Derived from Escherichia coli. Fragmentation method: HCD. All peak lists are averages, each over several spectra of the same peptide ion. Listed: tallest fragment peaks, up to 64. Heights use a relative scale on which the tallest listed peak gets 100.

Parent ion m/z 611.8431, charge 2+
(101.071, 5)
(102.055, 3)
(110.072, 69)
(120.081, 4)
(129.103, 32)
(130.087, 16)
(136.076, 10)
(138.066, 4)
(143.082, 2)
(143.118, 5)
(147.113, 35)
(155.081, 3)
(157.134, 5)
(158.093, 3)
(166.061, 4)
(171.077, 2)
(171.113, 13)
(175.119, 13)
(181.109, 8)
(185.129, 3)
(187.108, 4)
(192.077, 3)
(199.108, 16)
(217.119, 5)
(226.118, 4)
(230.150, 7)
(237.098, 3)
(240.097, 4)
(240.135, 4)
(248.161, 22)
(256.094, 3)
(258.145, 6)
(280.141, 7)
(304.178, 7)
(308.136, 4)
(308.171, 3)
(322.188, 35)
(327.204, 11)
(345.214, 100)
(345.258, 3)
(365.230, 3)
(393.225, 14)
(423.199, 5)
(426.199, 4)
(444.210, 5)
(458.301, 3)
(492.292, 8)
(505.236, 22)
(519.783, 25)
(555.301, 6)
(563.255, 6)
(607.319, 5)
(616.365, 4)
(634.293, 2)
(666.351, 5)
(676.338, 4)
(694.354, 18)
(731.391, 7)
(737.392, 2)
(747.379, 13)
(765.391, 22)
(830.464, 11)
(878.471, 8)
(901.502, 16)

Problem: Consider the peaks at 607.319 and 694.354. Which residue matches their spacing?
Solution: Gap 87.035: serine (S), residue mass 87.032.

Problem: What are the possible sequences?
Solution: IAHAVDSAIPTK, 99%

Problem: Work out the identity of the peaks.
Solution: y_3 345.214, Imm-H 110.072, y_1 147.113, b_3 322.188, y_1-H2O 129.103, y_10(2+) 519.783, b_8 765.391, y_2 248.161, b_7 694.354, int PT 199.108, y_1-NH3 130.087, y_9 901.502, b_4 393.225, b_8-H2O 747.379, int AV 171.113, y_3-H2O 327.204, y_8 830.464, b_9 878.471, b_5 492.292, int AHA 280.141, b_3-H2O 304.178, y_2-H2O 230.150, y_7 731.391, y_11(2+) 555.301, int HAVD 423.199, a_7 666.351, b_6 607.319, a_2 157.134, int AV-CO 143.118, b_7-H2O 676.338, y_6 616.365, int HAV 308.171, y_4 458.301, a_4 365.230, b_2 185.129, a_8 737.392

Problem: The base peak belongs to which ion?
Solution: It is y_3 at m/z 345.214: the last 3 residues (PTK), charge 1+.

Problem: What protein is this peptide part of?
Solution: Dimethyl sulfoxide reductase DmsA (dmsA, P18775), residues 42 to 53.